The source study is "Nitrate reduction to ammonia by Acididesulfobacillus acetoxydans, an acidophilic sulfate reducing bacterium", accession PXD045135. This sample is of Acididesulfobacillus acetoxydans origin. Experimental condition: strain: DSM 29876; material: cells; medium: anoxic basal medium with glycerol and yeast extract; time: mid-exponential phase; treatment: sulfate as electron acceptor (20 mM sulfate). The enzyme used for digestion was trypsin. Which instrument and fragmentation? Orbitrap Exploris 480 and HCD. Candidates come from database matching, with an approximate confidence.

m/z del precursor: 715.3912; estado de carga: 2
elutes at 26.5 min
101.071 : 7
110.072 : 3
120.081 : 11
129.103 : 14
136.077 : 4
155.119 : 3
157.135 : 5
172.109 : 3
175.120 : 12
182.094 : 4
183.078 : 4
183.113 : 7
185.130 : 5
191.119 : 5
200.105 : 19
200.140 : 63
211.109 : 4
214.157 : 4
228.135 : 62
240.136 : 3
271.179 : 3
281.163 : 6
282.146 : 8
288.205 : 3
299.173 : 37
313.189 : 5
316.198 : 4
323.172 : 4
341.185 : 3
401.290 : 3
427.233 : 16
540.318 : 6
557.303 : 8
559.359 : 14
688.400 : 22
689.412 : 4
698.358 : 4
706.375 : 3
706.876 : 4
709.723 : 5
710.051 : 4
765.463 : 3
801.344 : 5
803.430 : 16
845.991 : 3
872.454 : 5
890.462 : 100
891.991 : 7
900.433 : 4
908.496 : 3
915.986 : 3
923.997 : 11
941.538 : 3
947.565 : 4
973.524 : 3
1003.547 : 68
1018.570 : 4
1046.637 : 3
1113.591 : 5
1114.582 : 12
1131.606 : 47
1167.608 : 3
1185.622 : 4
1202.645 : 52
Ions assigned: 175.120 (y1 +R) | 288.205 (y2 +L) | 401.290 (y3 +L) | 559.359 (y5 +GT) | 688.400 (y6 +E) | 803.430 (y7 +D) | 890.462 (y8 +S) | 1003.547 (y9 +I) | 1131.606 (y10 +Q) | 1202.645 (y11 +A) | 228.135 (b2 +NL) | 299.173 (b3 +A) | 427.233 (b4 +Q) | 540.318 (b5 +I) | 872.454 (y8-H2O) | 1113.591 (y10-H2O) | 1114.582 (y10-NH3) | 557.303 (y10-H2O++) | 1185.622 (y11-NH3) | 211.109 (b2-NH3) | 281.163 (b3-H2O) | 282.146 (b3-NH3) | 200.140 (a2) | 271.179 (a3) | 706.876 (precursor-NH3++) | 157.135 (LA-CO internal) | 172.109 (AQ-CO internal) | 185.130 (LA internal) | 200.105 (AQ internal) | 313.189 (LAQ internal) | 101.071 (imm Q)
Peptide matches:
- NLAQISDEGTLLR (0.99)
Elemental formula: C60H104N18O22
Theoretical neutral mass: 1428.7573 Da
Error: +7.4 ppm
Intensity explained: 80%
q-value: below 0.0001
Taxon: Acididesulfobacillus acetoxydans
Measured neutral mass: 1428.768 Da
Order not shown by the fragments: N1-L2, G9-T10